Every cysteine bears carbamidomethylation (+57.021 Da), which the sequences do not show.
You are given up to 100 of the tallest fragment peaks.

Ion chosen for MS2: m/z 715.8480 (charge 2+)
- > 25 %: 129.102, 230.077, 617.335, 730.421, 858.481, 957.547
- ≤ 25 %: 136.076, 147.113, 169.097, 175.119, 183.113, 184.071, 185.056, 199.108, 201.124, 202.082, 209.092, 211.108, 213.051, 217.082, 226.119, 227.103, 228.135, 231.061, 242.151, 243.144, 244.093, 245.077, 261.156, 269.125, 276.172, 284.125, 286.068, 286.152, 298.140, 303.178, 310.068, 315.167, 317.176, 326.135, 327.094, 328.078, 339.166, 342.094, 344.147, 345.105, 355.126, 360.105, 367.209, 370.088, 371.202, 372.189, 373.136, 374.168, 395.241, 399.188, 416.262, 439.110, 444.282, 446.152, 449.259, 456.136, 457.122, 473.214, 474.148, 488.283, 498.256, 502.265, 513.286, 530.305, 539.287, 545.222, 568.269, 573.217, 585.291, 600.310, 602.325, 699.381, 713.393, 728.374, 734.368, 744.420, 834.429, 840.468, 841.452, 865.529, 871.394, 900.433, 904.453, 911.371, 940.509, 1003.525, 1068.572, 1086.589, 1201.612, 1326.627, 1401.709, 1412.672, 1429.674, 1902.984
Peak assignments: 175.119 is y1 | 303.178 is y2 | 416.262 is y3 | 530.305 is y4 | 617.335 is y5 | 730.421 is y6 | 858.481 is y7 | 957.547 is y8 | 1086.589 is y9 | 1201.612 is y10 | 230.077 is b2 | 345.105 is b3 | 474.148 is b4 | 573.217 is b5 | 286.152 is y2-17 | 600.310 is y5-17 | 713.393 is y6-17 | 840.468 is y7-18 | 841.452 is y7-17 | 1068.572 is y9-18 | 213.051 is b2-17 | 327.094 is b3-18 | 328.078 is b3-17 | 456.136 is b4-18 | 457.122 is b4-17 | 202.082 is a2 | 446.152 is a4 | 545.222 is a5 | 183.113 is int(IS-18) | 201.124 is int(IS) | 217.082 is int(DE-28) | 228.135 is int(VQ) | 231.061 is int(DD) | 242.151 is int(QI) | 245.077 is int(DE) | 315.167 is int(ISN) | 326.135 is int(DEV-18) | 342.094 is int(DDE-18) | 344.147 is int(DEV) | 360.105 is int(DDE)
First choice: NDDEVQISNLQR, very high
Mods: none | Monoisotopic mass: 1429.6797 Da | Error: +1.2 ppm | Bond coverage: 10 of 11 | Protein match: MTOR-associated protein MEAK7 (g.12398, A0A1B6FQ88) | Position in protein: 168-179 | Neutral mass: 1429.681 Da

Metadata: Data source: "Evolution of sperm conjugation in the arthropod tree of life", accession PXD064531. Proteins were proteolysed with trypsin. Instrument for these spectra: Orbitrap Fusion Lumos.